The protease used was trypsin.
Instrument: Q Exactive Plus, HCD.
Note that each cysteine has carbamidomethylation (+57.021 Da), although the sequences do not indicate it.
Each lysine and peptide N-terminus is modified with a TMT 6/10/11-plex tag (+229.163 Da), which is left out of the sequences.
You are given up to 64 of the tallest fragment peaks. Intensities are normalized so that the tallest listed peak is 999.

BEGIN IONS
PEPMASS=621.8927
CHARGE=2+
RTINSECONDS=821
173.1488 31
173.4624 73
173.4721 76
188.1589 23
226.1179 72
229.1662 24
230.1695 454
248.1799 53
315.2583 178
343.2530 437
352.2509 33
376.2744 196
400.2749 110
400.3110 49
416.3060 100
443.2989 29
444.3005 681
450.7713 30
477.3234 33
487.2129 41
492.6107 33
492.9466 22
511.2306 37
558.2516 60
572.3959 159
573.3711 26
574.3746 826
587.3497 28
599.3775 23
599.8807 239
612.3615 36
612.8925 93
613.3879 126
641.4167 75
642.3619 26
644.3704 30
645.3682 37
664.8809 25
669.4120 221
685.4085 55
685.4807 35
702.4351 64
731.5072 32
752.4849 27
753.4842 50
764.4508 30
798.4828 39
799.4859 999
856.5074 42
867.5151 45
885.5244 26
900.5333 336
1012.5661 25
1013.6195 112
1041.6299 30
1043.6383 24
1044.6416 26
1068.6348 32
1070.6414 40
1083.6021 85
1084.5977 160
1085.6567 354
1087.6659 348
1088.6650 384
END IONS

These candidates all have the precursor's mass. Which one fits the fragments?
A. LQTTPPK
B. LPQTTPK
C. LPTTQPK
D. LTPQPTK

Answer: D

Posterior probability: 99%
Peak assignments:
  226.1179 internal-PQ
  230.1695 whole tag
  315.2583 a(1)
  343.2530 b(1)
  376.2744 y(1)
  416.3060 a(2)
  444.3005 b(2)
  450.7713 y(6)(2+)
  477.3234 y(2)
  574.3746 y(3)
  612.8925 p-H2O(2+)
  641.4167 a(4)
  669.4120 b(4)
  685.4085 y(4)-NH3
  702.4351 y(4)
  799.4859 y(5)
  867.5151 b(6)
  900.5333 y(6)